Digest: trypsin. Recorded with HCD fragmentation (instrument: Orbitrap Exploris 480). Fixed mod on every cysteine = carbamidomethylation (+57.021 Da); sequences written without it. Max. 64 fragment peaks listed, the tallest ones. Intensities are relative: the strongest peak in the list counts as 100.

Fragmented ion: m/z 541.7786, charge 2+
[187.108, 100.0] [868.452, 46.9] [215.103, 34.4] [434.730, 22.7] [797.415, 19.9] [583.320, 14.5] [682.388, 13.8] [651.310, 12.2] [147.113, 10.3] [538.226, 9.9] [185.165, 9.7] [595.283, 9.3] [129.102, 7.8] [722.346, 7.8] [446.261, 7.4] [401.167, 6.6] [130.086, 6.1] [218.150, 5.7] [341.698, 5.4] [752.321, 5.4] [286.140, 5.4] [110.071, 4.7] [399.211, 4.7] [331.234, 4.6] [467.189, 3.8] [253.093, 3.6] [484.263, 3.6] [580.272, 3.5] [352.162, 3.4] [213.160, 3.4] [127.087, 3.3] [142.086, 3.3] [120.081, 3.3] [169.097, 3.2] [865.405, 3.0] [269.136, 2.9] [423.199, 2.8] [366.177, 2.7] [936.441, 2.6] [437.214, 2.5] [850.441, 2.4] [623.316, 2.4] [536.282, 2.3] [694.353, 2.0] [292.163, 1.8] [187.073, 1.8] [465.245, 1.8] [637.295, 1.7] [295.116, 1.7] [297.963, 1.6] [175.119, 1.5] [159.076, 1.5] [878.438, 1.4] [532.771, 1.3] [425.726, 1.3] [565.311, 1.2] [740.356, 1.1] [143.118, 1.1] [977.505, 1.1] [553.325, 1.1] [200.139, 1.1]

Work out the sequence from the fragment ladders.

A neutral mass of 1081.543 Da follows from the precursor at m/z 541.7786 with charge 2+.

Series: y; read from: C-terminus; start: water plus a proton (19.018):
y1 147.113: +128.095 = K
y2 218.150: +71.037 = A
y3 331.234: +113.084 = L/I
y4 446.261: +115.027 = D
y5 583.320: +137.059 = H
y6 682.388: +99.068 = V
y7 797.415: +115.027 = D
y8 868.452: +71.037 = A
End of the y ladder to MH+: 214.10 = maybe D + V; order not shown

The b ions, taken from the N-terminus, build up from a proton (1.007):
b2 215.103: +214.096 = maybe D + V; order not shown
b3 286.140: +71.037 = A
b4 401.167: +115.027 = D
b6 637.295: +236.128 = maybe H + V; order not shown
b7 752.321: +115.026 = D
b8 865.405: +113.084 = L/I
b9 936.441: +71.036 = A
From the last b ion to the whole peptide (MH+, less water): 128.10 = K

Putting the steps together: {214.096}ADVHDLAK. This is not a full sequence. L is written for L/I.

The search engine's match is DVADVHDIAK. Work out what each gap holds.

DV accounts for the 214.096 gap (calc. 214.095).
Peptide mass: 1081.540 Da (calculated).

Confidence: 0.99
Labelled peaks: 147.113 -> y1+, 218.150 -> y2+, 331.234 -> y3+, 446.261 -> y4+, 583.320 -> y5+, 292.163 -> y5++, 682.388 -> y6+, 341.698 -> y6++, 797.415 -> y7+, 399.211 -> y7++, 868.452 -> y8+, 434.730 -> y8++, 484.263 -> y9++, 215.103 -> b2+, 286.140 -> b3+, 401.167 -> b4+, 637.295 -> b6+, 752.321 -> b7+, 865.405 -> b8+, 936.441 -> b9+, 129.102 -> y1-H2O+, 130.086 -> y1-NH3+, 200.139 -> y2-H2O+, 565.311 -> y5-H2O+, 850.441 -> y8-H2O+, 425.726 -> y8-H2O++, 187.108 -> a2+, 532.771 -> parent-H2O++, 159.076 -> AD-CO internal, 187.073 -> AD internal, 253.093 -> HD internal, 352.162 -> DVH internal, 366.177 -> HDI internal, 423.199 -> ADVH internal, 437.214 -> HDIA internal, 465.245 -> VHDI internal, 467.189 -> DVHD internal, 110.071 -> Imm-H